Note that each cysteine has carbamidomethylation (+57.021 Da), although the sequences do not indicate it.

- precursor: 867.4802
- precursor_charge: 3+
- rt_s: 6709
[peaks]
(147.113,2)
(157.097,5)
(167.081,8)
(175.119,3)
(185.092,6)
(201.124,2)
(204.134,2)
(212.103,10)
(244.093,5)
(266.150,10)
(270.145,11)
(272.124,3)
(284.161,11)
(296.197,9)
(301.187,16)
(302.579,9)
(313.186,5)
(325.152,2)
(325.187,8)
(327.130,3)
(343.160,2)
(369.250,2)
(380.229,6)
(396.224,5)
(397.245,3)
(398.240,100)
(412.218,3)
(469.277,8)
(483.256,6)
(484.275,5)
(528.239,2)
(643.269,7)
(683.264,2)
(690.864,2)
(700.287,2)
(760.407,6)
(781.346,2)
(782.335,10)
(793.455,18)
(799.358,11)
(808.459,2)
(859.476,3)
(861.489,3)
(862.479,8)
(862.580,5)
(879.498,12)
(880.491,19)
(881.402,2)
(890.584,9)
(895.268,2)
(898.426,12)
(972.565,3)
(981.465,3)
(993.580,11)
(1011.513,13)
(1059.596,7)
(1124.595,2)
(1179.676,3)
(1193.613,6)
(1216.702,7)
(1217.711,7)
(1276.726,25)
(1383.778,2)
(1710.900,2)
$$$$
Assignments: 147.11 = y1; 204.13 = y2; 301.19 = y3; 398.24 = y4; 469.28 = y5; 793.46 = y8; 880.49 = y9; 993.58 = y10; 1179.68 = y12; 1276.73 = y13; 157.10 = b2; 272.12 = b3; 343.16 = b4; 700.29 = b7; 799.36 = b8; 898.43 = b9; 1011.51 = b10; 1124.60 = b11; 284.16 = y3-NH3; 380.23 = y4-H2O; 862.48 = y9-H2O; 325.15 = b4-H2O; 683.26 = b7-NH3; 781.35 = b8-H2O; 782.34 = b8-NH3; 881.40 = b9-NH3; 1193.61 = b12-H2O; 167.08 = int PS-H2O; 185.09 = int PS; 201.12 = int IS; 212.10 = int PN; 244.09 = int DQ; 266.15 = int APP; 313.19 = int NVV; 325.19 = int PNL; 396.22 = int PNLA; 397.25 = int IPSV; 412.22 = int LSPN; 484.28 = int PSVLS
Suggested sequence: GVDADQNVVLISIPSVLSPNLAPPGK
Probability: 0.99
Next best: n/a
Mods: none
Elemental formula: C116H194N30O37
Calculated mass: 2599.4221 Da
Mass error: -1.3 ppm
Intensity explained: 75%
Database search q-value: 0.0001
Residues whose order the peaks leave open: G1-V2, D5-N7, S12-I13, S15-V16, P19-L21

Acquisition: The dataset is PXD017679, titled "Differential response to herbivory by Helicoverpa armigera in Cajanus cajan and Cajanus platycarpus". The sample analysed here came from Cajanus cajan. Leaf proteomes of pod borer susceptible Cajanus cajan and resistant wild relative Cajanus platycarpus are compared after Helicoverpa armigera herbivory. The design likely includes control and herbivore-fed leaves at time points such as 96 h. The sample: material: leaf. The protease here was trypsin. Mass spectrometer used: Q Exactive HF.